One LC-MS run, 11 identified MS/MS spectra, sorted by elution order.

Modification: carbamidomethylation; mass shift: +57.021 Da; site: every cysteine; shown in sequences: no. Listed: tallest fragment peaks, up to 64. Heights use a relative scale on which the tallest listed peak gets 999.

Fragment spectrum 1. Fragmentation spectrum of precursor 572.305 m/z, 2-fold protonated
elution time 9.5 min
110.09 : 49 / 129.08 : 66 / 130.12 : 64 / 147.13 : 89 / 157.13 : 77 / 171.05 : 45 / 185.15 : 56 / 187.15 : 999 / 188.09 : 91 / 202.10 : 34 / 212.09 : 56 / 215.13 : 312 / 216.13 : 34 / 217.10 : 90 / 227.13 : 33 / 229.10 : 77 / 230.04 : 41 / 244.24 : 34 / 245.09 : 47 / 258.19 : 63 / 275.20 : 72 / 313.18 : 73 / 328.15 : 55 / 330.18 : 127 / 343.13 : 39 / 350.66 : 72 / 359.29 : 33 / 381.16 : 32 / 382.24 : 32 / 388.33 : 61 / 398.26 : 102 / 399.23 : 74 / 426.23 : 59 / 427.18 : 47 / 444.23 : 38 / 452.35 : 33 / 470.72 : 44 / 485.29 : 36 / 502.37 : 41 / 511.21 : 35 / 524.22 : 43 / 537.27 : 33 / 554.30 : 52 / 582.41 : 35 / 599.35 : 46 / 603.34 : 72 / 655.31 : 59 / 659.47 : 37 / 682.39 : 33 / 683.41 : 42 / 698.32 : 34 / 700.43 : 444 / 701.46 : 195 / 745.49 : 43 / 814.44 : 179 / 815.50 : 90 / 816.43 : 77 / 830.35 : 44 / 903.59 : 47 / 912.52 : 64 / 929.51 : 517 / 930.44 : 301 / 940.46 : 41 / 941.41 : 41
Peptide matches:
- TLDNPTNIQK (99%)
Mods: none | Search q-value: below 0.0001 | Residues whose order the peaks leave open: T1-L2
Peak annotations:
* 147.13 = y1 +K
* 275.20 = y2 +Q
* 388.33 = y3 +I
* 502.37 = y4 +N
* 603.34 = y5 +T
* 700.43 = y6 +P
* 814.44 = y7 +N
* 929.51 = y8 +D
* 215.13 = b2 +TL
* 330.18 = b3 +D
* 444.23 = b4 +N
* 129.08 = y1-H2O
* 258.19 = y2-NH3
* 485.29 = y4-NH3
* 682.39 = y6-H2O
* 683.41 = y6-NH3
* 912.52 = y8-NH3
* 426.23 = b4-H2O
* 524.22 = b5-NH3
* 187.15 = a2
* 701.46 = y6 iso1
* 815.50 = y7 iso1
* 930.44 = y8 iso1

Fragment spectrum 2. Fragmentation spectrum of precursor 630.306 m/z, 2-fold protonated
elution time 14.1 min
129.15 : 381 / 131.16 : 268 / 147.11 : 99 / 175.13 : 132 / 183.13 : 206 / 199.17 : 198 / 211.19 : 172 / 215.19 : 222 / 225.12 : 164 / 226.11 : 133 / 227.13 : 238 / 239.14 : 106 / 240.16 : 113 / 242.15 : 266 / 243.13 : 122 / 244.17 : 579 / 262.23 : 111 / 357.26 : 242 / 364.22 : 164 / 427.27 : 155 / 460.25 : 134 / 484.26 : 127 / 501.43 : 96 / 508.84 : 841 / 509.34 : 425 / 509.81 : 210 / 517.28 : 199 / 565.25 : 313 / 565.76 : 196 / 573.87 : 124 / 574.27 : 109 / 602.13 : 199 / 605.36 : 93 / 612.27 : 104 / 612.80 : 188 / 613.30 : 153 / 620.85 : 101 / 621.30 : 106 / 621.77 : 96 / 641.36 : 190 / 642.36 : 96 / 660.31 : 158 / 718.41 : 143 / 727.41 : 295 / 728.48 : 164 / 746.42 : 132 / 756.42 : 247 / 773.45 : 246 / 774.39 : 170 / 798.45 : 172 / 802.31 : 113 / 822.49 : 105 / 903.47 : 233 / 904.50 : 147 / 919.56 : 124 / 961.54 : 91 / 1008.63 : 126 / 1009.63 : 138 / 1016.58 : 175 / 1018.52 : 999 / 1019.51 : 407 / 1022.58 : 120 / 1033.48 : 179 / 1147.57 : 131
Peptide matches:
- LQDFDTLHDR (99%)
Mods: none | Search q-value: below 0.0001 | Residues whose order the peaks leave open: T6-L7, H8-D9
Peak annotations:
* 175.13 = y1 +R
* 427.27 = y3 +HD
* 641.36 = y5 +TL
* 756.42 = y6 +D
* 903.47 = y7 +F
* 1018.52 = y8 +D
* 573.87 = y9²⁺ +Q
* 242.15 = b2 +LQ
* 357.26 = b3 +D
* 225.12 = b2-NH3
* 621.30 = precursor-H2O²⁺
* 642.36 = y5 iso1
* 904.50 = y7 iso1
* 1019.51 = y8 iso1

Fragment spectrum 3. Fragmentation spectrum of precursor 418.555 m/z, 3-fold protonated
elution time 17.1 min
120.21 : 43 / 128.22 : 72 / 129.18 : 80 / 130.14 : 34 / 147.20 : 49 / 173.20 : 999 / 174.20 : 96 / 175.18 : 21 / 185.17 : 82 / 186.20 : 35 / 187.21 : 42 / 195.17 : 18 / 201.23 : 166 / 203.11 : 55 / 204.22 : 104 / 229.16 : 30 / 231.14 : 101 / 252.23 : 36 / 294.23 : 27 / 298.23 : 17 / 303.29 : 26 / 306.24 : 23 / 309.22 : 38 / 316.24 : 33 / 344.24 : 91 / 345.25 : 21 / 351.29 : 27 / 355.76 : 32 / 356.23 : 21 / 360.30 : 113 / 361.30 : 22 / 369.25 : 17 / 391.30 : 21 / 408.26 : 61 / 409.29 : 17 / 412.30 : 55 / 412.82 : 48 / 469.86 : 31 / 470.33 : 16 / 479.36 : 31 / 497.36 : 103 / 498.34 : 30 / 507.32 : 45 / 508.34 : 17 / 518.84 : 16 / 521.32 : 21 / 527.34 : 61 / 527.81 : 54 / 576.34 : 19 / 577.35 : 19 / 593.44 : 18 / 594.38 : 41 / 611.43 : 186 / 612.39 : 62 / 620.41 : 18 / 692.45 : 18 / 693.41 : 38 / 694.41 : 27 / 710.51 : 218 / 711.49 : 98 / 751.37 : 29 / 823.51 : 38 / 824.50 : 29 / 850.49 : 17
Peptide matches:
- SIDDIVNHGVGK (99%)
Mods: none | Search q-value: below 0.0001 | Residues whose order the peaks leave open: S1-I2
Peak annotations:
* 147.20 = y1 +K
* 204.22 = y2 +G
* 303.29 = y3 +V
* 360.30 = y4 +G
* 497.36 = y5 +H
* 611.43 = y6 +N
* 306.24 = y6²⁺
* 710.51 = y7 +V
* 355.76 = y7²⁺
* 823.51 = y8 +I
* 412.30 = y8²⁺
* 469.86 = y9²⁺ +D
* 201.23 = b2 +SI
* 316.24 = b3 +D
* 129.18 = y1-H2O
* 187.21 = y2-NH3
* 479.36 = y5-H2O
* 173.20 = a2
* 361.30 = y4 iso1
* 498.34 = y5 iso1
* 612.39 = y6 iso1
* 711.49 = y7 iso1

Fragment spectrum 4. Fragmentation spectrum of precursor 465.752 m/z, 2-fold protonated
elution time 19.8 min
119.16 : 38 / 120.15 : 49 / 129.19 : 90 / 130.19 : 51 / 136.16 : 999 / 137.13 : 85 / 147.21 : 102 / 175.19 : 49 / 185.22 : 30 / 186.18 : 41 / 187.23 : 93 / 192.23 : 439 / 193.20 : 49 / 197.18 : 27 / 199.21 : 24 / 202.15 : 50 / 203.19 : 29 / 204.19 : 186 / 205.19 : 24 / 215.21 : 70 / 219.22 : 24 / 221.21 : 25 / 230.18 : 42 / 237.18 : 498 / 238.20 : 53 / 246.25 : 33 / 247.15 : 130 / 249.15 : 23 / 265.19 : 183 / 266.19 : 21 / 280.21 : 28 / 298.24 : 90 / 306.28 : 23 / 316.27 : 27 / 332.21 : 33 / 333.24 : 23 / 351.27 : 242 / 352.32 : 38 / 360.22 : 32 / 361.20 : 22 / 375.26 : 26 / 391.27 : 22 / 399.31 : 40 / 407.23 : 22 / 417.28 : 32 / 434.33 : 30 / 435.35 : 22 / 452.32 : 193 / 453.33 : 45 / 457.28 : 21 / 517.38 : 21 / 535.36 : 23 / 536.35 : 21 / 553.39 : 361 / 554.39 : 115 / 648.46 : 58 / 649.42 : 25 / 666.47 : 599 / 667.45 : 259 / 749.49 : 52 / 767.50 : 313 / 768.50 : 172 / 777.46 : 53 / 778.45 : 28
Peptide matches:
- YTLTTFGK (99%)
Mods: none | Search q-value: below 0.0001 | Residues whose order the peaks leave open: none
Peak annotations:
* 147.21 = y1 +K
* 204.19 = y2 +G
* 351.27 = y3 +F
* 452.32 = y4 +T
* 553.39 = y5 +T
* 666.47 = y6 +L
* 767.50 = y7 +T
* 265.19 = b2 +YT
* 129.19 = y1-H2O
* 186.18 = y2-H2O
* 187.23 = y2-NH3
* 434.33 = y4-H2O
* 535.36 = y5-H2O
* 648.46 = y6-H2O
* 749.49 = y7-H2O
* 247.15 = b2-H2O
* 360.22 = b3-H2O
* 237.18 = a2
* 120.15 = immonium F
* 352.32 = y3 iso1
* 453.33 = y4 iso1
* 554.39 = y5 iso1
* 667.45 = y6 iso1
* 768.50 = y7 iso1

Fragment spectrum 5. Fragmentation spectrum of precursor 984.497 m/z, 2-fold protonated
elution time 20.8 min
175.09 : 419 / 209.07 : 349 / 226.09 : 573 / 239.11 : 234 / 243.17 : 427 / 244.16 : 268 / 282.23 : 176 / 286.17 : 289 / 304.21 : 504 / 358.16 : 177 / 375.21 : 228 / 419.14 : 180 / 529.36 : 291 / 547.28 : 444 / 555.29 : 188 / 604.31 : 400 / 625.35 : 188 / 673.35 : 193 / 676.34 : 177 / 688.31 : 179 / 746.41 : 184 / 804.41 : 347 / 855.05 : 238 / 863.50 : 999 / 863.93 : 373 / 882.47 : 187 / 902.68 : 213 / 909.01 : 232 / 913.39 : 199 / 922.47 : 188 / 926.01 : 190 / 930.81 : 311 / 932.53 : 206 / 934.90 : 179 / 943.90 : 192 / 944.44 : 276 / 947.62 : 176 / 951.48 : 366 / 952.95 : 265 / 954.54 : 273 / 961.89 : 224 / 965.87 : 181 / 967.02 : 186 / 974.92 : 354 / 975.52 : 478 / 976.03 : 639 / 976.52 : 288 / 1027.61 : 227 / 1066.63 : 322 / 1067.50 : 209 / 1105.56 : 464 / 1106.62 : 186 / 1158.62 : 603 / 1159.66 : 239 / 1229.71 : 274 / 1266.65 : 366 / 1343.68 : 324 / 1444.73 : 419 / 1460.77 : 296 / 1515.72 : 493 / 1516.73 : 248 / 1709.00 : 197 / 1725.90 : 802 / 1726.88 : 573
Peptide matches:
- NKPIATNYDFSITQNNK (99%)
Mods: none | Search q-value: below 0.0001 | Residues whose order the peaks leave open: N1-K2, P3-I4, S11-I12, T13-Q14, N15-K17
Peak annotations:
* 375.21 = y3 +NNK
* 604.31 = y5 +TQ
* 804.41 = y7 +SI
* 951.48 = y8 +F
* 1066.63 = y9 +D
* 1229.71 = y10 +Y
* 1343.68 = y11 +N
* 1444.73 = y12 +T
* 1515.72 = y13 +A
* 1725.90 = y15 +PI
* 863.50 = y15²⁺
* 243.17 = b2 +NK
* 625.35 = b6
* 358.16 = y3-NH3
* 226.09 = b2-NH3
* 975.52 = precursor-H2O²⁺
* 1067.50 = y9 iso1
* 1516.73 = y13 iso1
* 1726.88 = y15 iso1

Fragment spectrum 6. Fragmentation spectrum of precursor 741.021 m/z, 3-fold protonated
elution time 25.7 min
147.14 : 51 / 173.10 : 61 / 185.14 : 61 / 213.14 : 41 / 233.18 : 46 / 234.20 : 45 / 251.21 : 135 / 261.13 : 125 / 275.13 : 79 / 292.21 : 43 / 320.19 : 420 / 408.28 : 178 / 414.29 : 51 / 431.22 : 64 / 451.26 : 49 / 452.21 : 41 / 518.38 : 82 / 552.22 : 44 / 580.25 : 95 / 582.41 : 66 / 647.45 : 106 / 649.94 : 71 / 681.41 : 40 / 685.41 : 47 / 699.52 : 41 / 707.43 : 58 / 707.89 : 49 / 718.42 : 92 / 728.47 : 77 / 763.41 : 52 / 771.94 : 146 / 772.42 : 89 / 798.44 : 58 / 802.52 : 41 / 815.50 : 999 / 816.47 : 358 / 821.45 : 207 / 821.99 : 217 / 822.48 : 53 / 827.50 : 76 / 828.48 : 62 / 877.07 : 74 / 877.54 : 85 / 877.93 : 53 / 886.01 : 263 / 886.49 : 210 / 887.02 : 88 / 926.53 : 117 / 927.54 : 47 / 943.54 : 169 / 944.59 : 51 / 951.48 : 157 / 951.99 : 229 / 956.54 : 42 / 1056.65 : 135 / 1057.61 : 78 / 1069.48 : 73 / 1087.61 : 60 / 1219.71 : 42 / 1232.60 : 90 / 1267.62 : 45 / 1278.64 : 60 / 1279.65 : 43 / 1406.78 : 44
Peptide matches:
- DGFMEVEDNKLQPAESNGLK (99%)
Mods: none | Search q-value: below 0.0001 | Residues whose order the peaks leave open: D1-G2, N9-K10, N17-L19
Peak annotations:
* 147.14 = y1 +K
* 431.22 = y4 +NGL
* 518.38 = y5 +S
* 647.45 = y6 +E
* 718.42 = y7 +A
* 815.50 = y8 +P
* 408.28 = y8²⁺
* 943.54 = y9 +Q
* 1056.65 = y10 +L
* 649.94 = y12²⁺ +NK
* 707.43 = y13²⁺ +D
* 771.94 = y14²⁺ +E
* 821.45 = y15²⁺ +V
* 886.01 = y16²⁺ +E
* 951.48 = y17²⁺ +M
* 173.10 = b2 +DG
* 320.19 = b3 +F
* 451.26 = b4 +M
* 580.25 = b5 +E
* 1278.64 = b11
* 1406.78 = b12 +Q
* 414.29 = y4-NH3
* 798.44 = y8-NH3
* 926.53 = y9-NH3
* 877.07 = y16-H2O²⁺
* 292.21 = a3
* 816.47 = y8 iso1
* 927.54 = y9-NH3 iso1
* 944.59 = y9 iso1
* 1057.61 = y10 iso1
* 1279.65 = b11 iso1

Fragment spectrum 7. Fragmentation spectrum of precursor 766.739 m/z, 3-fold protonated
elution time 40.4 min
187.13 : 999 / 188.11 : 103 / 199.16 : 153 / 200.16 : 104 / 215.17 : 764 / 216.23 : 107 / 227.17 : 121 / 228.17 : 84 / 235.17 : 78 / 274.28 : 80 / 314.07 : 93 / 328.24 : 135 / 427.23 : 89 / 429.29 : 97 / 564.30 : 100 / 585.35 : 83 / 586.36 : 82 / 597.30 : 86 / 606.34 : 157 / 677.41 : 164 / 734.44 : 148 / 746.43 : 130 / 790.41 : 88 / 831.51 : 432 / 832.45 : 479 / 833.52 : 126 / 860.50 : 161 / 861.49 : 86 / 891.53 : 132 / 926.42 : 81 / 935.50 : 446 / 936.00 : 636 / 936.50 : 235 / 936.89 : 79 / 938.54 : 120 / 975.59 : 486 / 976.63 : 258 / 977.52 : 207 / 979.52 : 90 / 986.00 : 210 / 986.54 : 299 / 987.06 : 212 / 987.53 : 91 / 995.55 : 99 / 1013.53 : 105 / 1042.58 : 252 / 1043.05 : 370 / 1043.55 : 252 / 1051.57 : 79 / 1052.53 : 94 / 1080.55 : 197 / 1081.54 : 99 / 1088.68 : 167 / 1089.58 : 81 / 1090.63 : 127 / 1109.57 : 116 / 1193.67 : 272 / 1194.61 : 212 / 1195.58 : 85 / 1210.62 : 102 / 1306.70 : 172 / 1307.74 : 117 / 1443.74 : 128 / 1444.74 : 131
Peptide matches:
- TLITPSEIHILTFGNEQEQK (90%)
Mods: none | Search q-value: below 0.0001 | Residues whose order the peaks leave open: T1-L2, P5-I8, G14-K20
Peak annotations:
* 832.45 = y7
* 979.52 = y8 +F
* 1080.55 = y9 +T
* 1193.67 = y10 +L
* 597.30 = y10²⁺
* 1306.70 = y11 +I
* 1443.74 = y12 +H
* 935.50 = y16²⁺
* 986.00 = y17²⁺ +T
* 1042.58 = y18²⁺ +I
* 215.17 = b2 +TL
* 328.24 = b3 +I
* 429.29 = b4 +T
* 187.13 = a2
* 833.52 = y7 iso1
* 1081.54 = y9 iso1
* 1194.61 = y10 iso1
* 1307.74 = y11 iso1
* 1444.74 = y12 iso1

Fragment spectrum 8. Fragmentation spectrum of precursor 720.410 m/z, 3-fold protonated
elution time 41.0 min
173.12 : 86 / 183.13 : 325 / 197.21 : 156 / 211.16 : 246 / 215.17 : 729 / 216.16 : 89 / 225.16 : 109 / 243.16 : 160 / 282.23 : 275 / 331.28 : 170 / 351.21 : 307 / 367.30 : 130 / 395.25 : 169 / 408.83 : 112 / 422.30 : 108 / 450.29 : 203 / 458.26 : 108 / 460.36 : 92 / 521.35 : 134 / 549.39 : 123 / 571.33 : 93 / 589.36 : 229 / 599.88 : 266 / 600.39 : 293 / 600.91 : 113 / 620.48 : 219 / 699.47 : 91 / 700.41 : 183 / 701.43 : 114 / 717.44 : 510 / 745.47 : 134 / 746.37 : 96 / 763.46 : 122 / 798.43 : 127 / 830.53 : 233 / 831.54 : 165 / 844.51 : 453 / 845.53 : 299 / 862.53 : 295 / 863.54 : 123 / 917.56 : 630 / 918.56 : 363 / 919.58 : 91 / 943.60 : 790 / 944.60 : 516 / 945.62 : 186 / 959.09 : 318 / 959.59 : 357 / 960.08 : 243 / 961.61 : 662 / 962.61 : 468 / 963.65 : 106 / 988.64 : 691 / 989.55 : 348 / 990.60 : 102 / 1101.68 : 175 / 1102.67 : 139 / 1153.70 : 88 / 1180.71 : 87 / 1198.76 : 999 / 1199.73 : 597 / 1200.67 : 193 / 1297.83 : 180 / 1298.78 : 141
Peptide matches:
- EIGLVNHVVPLASLQEEALK (99%)
Mods: none | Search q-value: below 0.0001 | Residues whose order the peaks leave open: E1-I2, G3-H7, A18-K20
Peak annotations:
* 331.28 = y3 +ALK
* 460.36 = y4 +E
* 589.36 = y5 +E
* 717.44 = y6 +Q
* 830.53 = y7 +L
* 917.56 = y8 +S
* 988.64 = y9 +A
* 1101.68 = y10 +L
* 1198.76 = y11 +P
* 599.88 = y11²⁺
* 1297.83 = y12 +V
* 959.09 = y18²⁺
* 243.16 = b2 +EI
* 763.46 = b7
* 862.53 = b8 +V
* 961.61 = b9 +V
* 571.33 = y5-H2O
* 700.41 = y6-NH3
* 1180.71 = y11-H2O
* 225.16 = b2-H2O
* 282.23 = b3-H2O
* 395.25 = b4-H2O
* 745.47 = b7-H2O
* 844.51 = b8-H2O
* 943.60 = b9-H2O
* 1153.70 = b11-H2O
* 215.17 = a2
* 863.54 = b8 iso1
* 918.56 = y8 iso1
* 944.60 = b9-H2O iso1
* 962.61 = b9 iso1
* 989.55 = y9 iso1
* 1102.67 = y10 iso1
* 1199.73 = y11 iso1
* 1298.78 = y12 iso1

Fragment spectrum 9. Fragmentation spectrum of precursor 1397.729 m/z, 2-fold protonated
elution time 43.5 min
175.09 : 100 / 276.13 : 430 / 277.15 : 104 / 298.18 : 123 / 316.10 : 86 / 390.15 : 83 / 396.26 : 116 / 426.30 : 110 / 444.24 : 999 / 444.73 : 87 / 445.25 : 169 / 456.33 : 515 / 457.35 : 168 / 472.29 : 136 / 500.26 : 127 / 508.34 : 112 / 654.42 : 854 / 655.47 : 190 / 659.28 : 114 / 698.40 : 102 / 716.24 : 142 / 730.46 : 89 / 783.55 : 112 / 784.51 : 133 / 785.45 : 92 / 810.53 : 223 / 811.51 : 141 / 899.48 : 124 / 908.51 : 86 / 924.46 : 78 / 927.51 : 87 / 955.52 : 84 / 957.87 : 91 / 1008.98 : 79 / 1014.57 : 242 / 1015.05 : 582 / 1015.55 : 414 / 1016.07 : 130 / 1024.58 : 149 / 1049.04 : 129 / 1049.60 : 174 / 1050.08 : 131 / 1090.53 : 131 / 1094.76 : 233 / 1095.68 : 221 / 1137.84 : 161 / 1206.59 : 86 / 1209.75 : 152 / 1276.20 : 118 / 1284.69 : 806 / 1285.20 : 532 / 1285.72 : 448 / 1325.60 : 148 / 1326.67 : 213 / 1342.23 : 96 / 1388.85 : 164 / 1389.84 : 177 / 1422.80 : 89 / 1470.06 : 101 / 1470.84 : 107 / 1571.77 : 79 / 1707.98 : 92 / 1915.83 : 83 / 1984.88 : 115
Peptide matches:
- LLPEGGMPEYHTGQFLTIGVPIPAEK (90%)
Mods: none | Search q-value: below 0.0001 | Residues whose order the peaks leave open: L1-M7, P8-E9, H11-T12, G13-F15, T17-I18, G19-V20, P21-I22, P23-A24, E25-K26
Peak annotations:
* 276.13 = y2 +EK
* 444.24 = y4 +PA
* 654.42 = y6 +PI
* 810.53 = y8 +GV
* 1024.58 = y10 +TI
* 1137.84 = y11 +L
* 1707.98 = y16
* 1049.04 = y19²⁺ +PEY
* 698.40 = b7
* 924.46 = b9 +PE
* 1325.60 = b12 +YHT
* 1984.88 = b18
* 426.30 = y4-H2O
* 1206.59 = b11-H2O
* 1284.69 = y12 or y24²⁺
* 1388.85 = precursor-H2O²⁺
* 655.47 = y6 iso1
* 811.51 = y8 iso1

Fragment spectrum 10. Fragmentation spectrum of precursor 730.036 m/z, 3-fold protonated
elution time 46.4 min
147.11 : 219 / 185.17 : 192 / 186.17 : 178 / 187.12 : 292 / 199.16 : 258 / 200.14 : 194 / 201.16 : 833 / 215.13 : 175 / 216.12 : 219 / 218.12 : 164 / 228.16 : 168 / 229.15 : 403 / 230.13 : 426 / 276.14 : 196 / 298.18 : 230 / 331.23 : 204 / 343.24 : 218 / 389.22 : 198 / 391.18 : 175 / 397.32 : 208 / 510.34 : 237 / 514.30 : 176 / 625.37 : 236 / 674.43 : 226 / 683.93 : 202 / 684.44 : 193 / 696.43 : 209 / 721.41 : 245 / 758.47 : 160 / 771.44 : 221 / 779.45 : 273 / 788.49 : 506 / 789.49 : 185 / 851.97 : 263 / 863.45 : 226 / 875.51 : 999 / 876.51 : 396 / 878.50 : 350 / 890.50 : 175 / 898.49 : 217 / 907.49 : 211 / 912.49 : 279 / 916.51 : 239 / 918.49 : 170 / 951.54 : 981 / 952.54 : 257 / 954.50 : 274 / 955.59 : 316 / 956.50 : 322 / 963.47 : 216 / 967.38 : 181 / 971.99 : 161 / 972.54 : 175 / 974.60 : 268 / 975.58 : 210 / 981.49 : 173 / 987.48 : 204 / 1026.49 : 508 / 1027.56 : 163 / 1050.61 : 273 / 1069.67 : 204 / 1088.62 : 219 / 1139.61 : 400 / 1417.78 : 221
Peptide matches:
- ADGSQAQITDLNVSYDIHLK (99%)
Mods: none | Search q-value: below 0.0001 | Residues whose order the peaks leave open: A1-D2, G3-S4, A6-I8, T9-D10, H18-L19
Peak annotations:
* 147.11 = y1 +K
* 397.32 = y3 +HL
* 199.16 = y3²⁺
* 510.34 = y4 +I
* 625.37 = y5 +D
* 788.49 = y6 +Y
* 875.51 = y7 +S
* 974.60 = y8 +V
* 1088.62 = y9 +N
* 1417.78 = y12 +TDL
* 187.12 = b2 +AD
* 331.23 = b4 +GS
* 230.13 = b5²⁺ +Q
* 771.44 = b8 +AQI
* 987.48 = b10 +TD
* 216.12 = a3
* 789.49 = y6 iso1
* 876.51 = y7 iso1
* 975.58 = y8 iso1

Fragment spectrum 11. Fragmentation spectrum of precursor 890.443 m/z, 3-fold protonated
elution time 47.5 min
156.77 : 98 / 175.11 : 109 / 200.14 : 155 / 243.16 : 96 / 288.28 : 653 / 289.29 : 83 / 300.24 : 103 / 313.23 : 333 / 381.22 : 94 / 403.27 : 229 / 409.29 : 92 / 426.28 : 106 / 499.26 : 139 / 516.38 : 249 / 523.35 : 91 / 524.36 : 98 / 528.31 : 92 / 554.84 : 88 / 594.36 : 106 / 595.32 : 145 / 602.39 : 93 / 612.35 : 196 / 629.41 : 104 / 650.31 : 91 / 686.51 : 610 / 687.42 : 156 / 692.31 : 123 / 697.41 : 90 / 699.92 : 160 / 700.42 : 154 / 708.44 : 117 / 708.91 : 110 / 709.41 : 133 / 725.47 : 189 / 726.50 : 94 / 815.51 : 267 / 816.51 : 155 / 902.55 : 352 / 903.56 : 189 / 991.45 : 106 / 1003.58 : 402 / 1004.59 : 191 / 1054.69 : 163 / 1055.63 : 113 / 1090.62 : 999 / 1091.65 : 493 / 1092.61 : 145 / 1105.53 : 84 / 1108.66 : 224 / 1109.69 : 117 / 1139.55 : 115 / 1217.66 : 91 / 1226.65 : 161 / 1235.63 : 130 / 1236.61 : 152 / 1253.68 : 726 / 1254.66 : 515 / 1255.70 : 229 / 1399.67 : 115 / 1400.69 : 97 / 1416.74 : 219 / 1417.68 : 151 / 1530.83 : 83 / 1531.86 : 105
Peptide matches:
- QALIDAINNGENYYSTSEGLLDLR (99%)
Mods: none | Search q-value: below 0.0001 | Residues whose order the peaks leave open: Q1-A2, D5-A6, N8-E11, N12-Y14
Peak annotations:
* 175.11 = y1 +R
* 288.28 = y2 +L
* 403.27 = y3 +D
* 516.38 = y4 +L
* 629.41 = y5 +L
* 686.51 = y6 +G
* 815.51 = y7 +E
* 902.55 = y8 +S
* 1003.58 = y9 +T
* 1090.62 = y10 +S
* 1530.83 = y13 +NYY
* 200.14 = b2 +QA
* 313.23 = b3 +L
* 426.28 = b4 +I
* 612.35 = b6 +DA
* 725.47 = b7 +I
* 1139.55 = b11
* 1226.65 = y22-H2O²⁺
* 409.29 = b4-NH3
* 523.35 = b5-H2O
* 524.36 = b5-NH3
* 594.36 = b6-H2O
* 595.32 = b6-NH3
* 708.44 = b7-NH3
* 699.92 = b13-H2O²⁺ or y12-H2O²⁺
* 708.91 = y12²⁺ or b13²⁺
* 1236.61 = y11-NH3 or b12-NH3
* 1253.68 = y11 or b12
* 1399.67 = y12-NH3 or b13-NH3
* 1416.74 = y12 or b13
* 687.42 = y6 iso1
* 726.50 = b7 iso1
* 816.51 = y7 iso1
* 903.56 = y8 iso1
* 1004.59 = y9 iso1
* 1091.65 = y10 iso1

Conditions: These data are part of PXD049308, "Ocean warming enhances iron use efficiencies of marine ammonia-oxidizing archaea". Sample organism: Nitrosopumilus maritimus SCM1. Recorded for this sample: strain: SCM1; material: whole cells; medium: trace metal clean medium with 1 mM ammonia. Digestion of the proteins employed trypsin. Instrument: Orbitrap Fusion. MS2 resolution: low (0.5 m/z tolerance).